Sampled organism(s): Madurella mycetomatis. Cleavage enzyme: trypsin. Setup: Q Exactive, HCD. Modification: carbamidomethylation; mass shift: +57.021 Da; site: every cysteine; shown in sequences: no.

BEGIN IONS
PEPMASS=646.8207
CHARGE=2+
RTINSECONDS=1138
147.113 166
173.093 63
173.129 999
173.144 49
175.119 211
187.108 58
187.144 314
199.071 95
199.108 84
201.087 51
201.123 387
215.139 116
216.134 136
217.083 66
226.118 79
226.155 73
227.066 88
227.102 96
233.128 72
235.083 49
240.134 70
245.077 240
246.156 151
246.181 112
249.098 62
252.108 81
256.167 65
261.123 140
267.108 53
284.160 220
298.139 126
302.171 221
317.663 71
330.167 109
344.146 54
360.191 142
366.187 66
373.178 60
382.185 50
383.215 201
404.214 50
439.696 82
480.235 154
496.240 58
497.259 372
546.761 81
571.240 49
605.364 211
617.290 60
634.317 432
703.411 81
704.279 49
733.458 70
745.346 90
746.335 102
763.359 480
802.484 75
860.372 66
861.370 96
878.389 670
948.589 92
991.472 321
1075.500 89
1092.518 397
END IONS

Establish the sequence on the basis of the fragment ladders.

The precursor ion at m/z 646.8207 carries charge 2+, so its neutral mass is 1291.627 Da.

Here is the y series, read from the C-terminus and starting from water plus a proton (19.018):
y1 175.119: +156.101 = R
y2 246.156: +71.037 = A
y3 383.215: +137.059 = H
y4 497.259: +114.044 = N
y5 634.317: +137.058 = H
y6 763.359: +129.042 = E
y7 878.389: +115.030 = D
y8 991.472: +113.083 = L/I
y9 1092.518: +101.046 = T
Mass difference, last y ion to MH+: 200.12 = a gap (could be L/I + S, or T + V, in either order)

Start at 1.007 (a proton) and follow the b series from the N-terminus:
b2 201.123: +200.116 = a gap (could be L/I + S, or T + V, in either order)
b3 302.171: +101.048 = T

The steps fix <gap 200.116>TLDEHNHAR, where a mass stands for residues that they leave open. L = Leu or Ile.

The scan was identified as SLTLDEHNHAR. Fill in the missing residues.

SL accounts for the 200.116 gap (calc. 200.116).
The peptide's calculated mass is 1291.627 Da.

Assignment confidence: 99%
Assignments:
a2+	173.129
y1+	175.119
int(LT-CO)	187.144
b2+	201.123
int(LT)	215.139
int(DE-CO)	217.083
int(DE-H2O)	227.066
int(DE)	245.077
y2+	246.156
int(EH-H2O)	249.098
int(HN)	252.108
int(EH)	267.108
b3-H2O+	284.160
b3+	302.171
y5++	317.663
int(TLD)	330.167
y3-NH3+	366.187
y6-H2O++	373.178
y6++	382.185
y3+	383.215
y7++	439.696
y4-NH3+	480.235
y8++	496.240
y4+	497.259
y9++	546.761
y5-NH3+	617.290
y5+	634.317
y6-H2O+	745.346
y6-NH3+	746.335
y6+	763.359
y7-H2O+	860.372
y7+	878.389
y8+	991.472
y9-NH3+	1075.500
y9+	1092.518